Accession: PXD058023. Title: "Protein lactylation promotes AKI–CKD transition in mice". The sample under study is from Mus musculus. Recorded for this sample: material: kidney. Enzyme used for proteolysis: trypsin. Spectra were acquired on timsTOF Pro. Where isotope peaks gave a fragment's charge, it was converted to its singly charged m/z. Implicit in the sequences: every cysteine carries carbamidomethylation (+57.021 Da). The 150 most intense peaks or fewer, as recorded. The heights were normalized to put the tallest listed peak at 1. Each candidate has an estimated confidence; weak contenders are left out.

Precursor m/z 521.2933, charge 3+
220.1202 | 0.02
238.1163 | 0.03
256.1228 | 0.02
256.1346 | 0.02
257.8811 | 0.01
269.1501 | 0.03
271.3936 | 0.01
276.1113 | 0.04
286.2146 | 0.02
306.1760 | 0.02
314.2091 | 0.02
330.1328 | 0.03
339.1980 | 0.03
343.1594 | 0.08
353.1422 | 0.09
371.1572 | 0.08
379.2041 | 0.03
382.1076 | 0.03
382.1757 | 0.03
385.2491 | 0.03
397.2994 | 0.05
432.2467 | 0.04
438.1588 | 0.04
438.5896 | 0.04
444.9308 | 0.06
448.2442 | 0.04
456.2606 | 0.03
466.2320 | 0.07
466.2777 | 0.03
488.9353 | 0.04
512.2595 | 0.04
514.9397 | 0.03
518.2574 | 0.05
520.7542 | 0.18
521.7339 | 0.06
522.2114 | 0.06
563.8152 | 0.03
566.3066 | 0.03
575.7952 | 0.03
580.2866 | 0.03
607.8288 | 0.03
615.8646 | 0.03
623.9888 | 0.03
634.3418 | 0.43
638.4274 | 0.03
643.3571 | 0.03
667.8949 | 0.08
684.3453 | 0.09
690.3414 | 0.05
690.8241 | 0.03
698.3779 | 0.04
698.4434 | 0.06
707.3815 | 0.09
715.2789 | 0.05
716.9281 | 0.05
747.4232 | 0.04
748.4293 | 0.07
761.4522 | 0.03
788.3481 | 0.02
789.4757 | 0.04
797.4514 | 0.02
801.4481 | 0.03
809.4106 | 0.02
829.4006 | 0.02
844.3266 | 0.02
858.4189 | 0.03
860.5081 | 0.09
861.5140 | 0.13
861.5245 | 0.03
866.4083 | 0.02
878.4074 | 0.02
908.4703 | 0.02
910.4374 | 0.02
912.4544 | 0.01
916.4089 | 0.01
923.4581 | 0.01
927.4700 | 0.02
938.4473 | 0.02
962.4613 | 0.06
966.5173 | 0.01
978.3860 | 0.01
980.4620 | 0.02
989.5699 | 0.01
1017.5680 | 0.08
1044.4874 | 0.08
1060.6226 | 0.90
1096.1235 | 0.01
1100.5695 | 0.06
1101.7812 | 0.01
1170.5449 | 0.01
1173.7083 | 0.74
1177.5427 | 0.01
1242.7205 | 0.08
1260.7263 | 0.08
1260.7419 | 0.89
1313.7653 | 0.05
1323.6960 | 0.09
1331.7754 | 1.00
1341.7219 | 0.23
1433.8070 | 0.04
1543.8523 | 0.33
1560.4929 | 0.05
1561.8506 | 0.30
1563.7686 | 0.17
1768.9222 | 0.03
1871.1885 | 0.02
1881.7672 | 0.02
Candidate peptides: {"ETASLK[+72.0211]LLPHQPR": "75%", "anything else": "25%"}
Matched peaks:
y4^2: 269.15
int. LK[+72.0211]-28: 286.21
int. LK[+72.0211]: 314.21
b4-18: 371.16
b8-17^2: 456.26
y5: 634.34
y6: 747.42
y7: 860.51
y8: 1060.62
y9: 1173.71
y10-18: 1242.72
y10: 1260.74
y11-18: 1313.77
y11: 1331.78